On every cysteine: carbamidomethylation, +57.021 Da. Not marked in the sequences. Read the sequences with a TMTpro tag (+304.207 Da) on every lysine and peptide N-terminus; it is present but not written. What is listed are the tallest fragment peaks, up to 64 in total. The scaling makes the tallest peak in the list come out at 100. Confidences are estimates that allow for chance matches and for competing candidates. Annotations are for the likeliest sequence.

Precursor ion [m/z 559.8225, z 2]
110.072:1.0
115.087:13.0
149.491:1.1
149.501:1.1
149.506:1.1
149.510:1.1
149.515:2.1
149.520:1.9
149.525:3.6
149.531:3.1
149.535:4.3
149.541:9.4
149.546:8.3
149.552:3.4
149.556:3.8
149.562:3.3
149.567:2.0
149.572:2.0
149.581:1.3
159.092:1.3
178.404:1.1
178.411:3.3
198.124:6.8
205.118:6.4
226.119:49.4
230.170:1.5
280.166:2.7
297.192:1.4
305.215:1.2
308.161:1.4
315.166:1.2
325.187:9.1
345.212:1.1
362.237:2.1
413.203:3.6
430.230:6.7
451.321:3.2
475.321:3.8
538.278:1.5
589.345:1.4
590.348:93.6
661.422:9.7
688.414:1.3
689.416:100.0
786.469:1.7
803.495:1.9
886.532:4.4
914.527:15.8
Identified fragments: y2 at 205.118 | y4 at 430.230 | b1 at 362.237 | b2 at 475.321 | b3 at 590.348 | b4 at 689.416 | b5 at 786.469 | b6 at 914.527 | y3-H2O at 315.166 | y4-NH3 at 413.203 | a4 at 661.422 | a6 at 886.532 | internal-PQ-CO at 198.124 | internal-PQ at 226.119 | internal-VPQ at 325.187 | tag ion at 305.215
Top candidate: GLDVPQVS (very strong)
Matched intensity: 78%
Bonds covered: 6 of 7
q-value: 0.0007
Protein match: Eukaryotic initiation factor 4A-III (EIF4A3, P38919)
Position in protein: 340-347
Protein's organism: Homo sapiens
Termini: one end was not made by the enzyme

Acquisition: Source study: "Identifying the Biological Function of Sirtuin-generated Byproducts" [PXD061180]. This one is from Homo sapiens. Sample conditions: strain: HCT116; material: cell lysate; extract: soluble fraction after 48-58 °C heat gradient; multiplexed treatments: water control, O-acetyl-ADP-ribose, ADP-ribose, nicotinamide, NAD, AMP (1 mM each). Enzymatic digestion was performed using trypsin. How were the spectra acquired? On Orbitrap Fusion Lumos, using HCD.